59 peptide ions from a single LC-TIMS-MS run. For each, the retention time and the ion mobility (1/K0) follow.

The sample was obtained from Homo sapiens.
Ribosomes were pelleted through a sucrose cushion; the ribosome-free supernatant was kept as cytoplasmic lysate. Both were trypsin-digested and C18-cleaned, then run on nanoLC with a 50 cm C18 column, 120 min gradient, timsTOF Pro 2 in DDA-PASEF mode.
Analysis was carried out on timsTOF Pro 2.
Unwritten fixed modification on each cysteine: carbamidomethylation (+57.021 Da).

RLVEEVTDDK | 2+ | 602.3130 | 22.0 min | 0.916
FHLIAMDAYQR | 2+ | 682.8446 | 64.0 min | 0.991
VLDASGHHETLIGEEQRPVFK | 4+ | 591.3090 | 48.1 min | 0.878
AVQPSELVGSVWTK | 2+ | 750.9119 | 106.0 min | 0.993
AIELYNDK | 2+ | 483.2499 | 36.3 min | 0.813
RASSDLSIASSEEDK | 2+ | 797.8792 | 25.6 min | 1.016
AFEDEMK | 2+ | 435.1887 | 26.1 min | 0.784
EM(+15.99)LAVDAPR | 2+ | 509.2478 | 35.1 min | 0.854
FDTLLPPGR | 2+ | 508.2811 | 61.9 min | 0.822
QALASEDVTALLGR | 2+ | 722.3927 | 80.1 min | 0.991
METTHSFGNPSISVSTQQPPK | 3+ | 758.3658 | 50.8 min | 0.985
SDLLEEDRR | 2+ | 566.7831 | 22.7 min | 0.893
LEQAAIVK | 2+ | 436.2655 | 28.8 min | 0.774
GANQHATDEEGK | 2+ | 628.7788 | 6.5 min | 0.884
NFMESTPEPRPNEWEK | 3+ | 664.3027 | 54.7 min | 0.866
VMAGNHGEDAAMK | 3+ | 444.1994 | 13.6 min | 0.769
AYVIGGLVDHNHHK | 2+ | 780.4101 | 31.2 min | 1.091
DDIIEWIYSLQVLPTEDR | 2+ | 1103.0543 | 105.8 min | 1.217
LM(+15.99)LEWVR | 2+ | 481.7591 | 69.4 min | 0.819
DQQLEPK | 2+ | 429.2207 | 15.2 min | 0.803
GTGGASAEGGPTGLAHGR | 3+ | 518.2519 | 19.3 min | 0.809
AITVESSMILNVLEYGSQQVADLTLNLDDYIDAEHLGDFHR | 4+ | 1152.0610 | 106.2 min | 1.192
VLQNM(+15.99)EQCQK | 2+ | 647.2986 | 10.8 min | 0.912
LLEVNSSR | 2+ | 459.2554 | 27.8 min | 0.817
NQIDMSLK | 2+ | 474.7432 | 40.5 min | 0.813
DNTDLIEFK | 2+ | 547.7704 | 64.2 min | 0.850
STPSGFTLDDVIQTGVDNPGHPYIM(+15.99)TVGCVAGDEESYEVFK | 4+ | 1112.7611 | 103.7 min | 1.228
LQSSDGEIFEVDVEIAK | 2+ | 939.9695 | 85.7 min | 1.146
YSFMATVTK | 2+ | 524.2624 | 55.6 min | 0.843
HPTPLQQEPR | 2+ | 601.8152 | 17.1 min | 0.923
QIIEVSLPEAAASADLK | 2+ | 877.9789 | 86.2 min | 1.093
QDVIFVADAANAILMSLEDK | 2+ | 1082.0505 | 105.6 min | 1.253
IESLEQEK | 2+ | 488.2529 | 20.1 min | 0.832
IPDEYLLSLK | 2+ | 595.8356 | 79.8 min | 0.887
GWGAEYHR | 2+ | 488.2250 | 20.1 min | 0.821
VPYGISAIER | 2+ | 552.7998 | 50.2 min | 0.876
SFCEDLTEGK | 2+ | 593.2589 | 40.8 min | 0.890
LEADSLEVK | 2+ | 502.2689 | 40.7 min | 0.828
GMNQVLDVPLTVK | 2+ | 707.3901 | 82.4 min | 0.986
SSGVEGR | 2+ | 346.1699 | 6.5 min | 0.695
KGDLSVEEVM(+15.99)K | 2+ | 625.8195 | 25.8 min | 0.904
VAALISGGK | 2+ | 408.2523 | 30.6 min | 0.732
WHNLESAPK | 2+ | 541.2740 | 21.3 min | 0.903
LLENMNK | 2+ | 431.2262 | 25.6 min | 0.754
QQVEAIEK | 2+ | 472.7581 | 18.1 min | 0.825
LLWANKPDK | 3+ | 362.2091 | 35.2 min | 0.707
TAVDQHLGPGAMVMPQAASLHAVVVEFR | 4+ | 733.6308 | 92.1 min | 0.996
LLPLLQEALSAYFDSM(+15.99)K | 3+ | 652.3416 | 105.6 min | 0.897
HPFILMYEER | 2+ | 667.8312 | 63.3 min | 0.975
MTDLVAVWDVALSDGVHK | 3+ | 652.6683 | 103.3 min | 0.950
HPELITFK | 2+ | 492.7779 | 45.7 min | 0.844
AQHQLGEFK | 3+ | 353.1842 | 19.4 min | 0.686
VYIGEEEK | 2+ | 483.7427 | 23.8 min | 0.841
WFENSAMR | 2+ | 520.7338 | 45.8 min | 0.858
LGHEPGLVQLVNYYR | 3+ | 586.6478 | 76.9 min | 0.876
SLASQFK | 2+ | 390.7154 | 28.3 min | 0.741
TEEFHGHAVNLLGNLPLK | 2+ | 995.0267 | 73.8 min | 1.185
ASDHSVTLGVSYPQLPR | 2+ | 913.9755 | 67.5 min | 1.108
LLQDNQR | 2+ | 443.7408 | 13.7 min | 0.773